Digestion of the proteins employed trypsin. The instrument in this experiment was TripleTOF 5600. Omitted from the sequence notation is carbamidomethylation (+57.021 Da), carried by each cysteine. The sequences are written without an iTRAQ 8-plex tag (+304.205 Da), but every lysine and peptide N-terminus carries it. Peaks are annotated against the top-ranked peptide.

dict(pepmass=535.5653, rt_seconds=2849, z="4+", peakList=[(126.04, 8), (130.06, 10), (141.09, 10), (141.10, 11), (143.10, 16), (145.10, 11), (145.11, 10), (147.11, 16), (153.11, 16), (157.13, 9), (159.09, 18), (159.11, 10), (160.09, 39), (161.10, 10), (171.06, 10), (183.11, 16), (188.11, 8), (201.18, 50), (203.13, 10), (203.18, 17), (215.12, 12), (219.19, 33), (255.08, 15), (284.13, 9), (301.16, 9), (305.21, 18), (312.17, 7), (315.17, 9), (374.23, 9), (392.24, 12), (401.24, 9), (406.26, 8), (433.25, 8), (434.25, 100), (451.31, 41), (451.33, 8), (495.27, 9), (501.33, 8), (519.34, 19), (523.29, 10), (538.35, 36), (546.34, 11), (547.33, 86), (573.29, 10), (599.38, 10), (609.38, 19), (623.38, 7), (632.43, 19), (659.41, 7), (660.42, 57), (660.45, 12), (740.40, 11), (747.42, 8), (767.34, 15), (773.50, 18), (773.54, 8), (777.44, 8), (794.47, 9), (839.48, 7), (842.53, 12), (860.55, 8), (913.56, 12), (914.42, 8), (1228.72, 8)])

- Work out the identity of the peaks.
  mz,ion
451.31,y1+
538.35,y2+
609.38,y3+
794.47,y5+
740.40,y12++
434.25,b1+
547.33,b2+
660.42,b3+
773.50,b4+
777.44,y5-NH3+
842.53,b5-H2O+
913.56,b6-H2O+
406.26,a1+
519.34,a2+
632.43,a3+
305.21,intact tag

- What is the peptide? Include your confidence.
  * ELLLSAIDSVNAASK, probability 0.99

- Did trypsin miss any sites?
  Missed sites: 0.